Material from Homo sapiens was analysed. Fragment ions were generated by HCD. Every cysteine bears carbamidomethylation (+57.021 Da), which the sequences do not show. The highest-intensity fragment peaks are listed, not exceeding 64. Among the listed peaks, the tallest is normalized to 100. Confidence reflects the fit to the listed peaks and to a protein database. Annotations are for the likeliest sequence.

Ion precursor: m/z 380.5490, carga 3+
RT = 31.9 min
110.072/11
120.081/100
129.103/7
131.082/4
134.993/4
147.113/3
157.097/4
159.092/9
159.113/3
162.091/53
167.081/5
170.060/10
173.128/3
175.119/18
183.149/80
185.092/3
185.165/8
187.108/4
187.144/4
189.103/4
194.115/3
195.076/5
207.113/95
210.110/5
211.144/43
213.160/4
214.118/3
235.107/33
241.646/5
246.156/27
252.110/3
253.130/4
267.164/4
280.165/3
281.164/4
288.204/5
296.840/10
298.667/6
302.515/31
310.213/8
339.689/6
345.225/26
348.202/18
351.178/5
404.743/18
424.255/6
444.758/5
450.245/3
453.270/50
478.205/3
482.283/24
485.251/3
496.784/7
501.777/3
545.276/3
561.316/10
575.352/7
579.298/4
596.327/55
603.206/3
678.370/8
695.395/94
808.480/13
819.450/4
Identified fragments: 110.072 is immonium H, 120.081 is immonium F, 157.097 is internal SP-CO, 167.081 is internal SP-H2O, 175.119 is y1, 183.149 is internal PI-CO, 185.092 is internal SP, 185.165 is internal IV-CO, 207.113 is a2, 211.144 is internal PI, 213.160 is internal IV, 214.118 is internal VN, 235.107 is b2, 241.646 is y4^2, 246.156 is y2, 252.110 is internal NH, 298.667 is y5^2, 302.515 is y8^3, 310.213 is internal PIV, 339.689 is y6-NH3^2, 345.225 is y3, 348.202 is y6^2, 351.178 is internal VNH, 404.743 is y7^2, 424.255 is internal PIVN, 444.758 is y8-NH3^2, 450.245 is internal VNHV, 453.270 is y8^2, 482.283 is y4, 496.784 is y9^2, 561.316 is internal PIVNH, 579.298 is y5-NH3, 596.327 is y5, 678.370 is y6-NH3, 695.395 is y6, 808.480 is y7
Ranking:
- FSPIVNHVAR, confident
Elemental formula: C52H82N16O13
Error: +0.4 ppm
Cleavages seen: 9 of 9
Protein: Copine-2 (CPNE2, Q96FN4)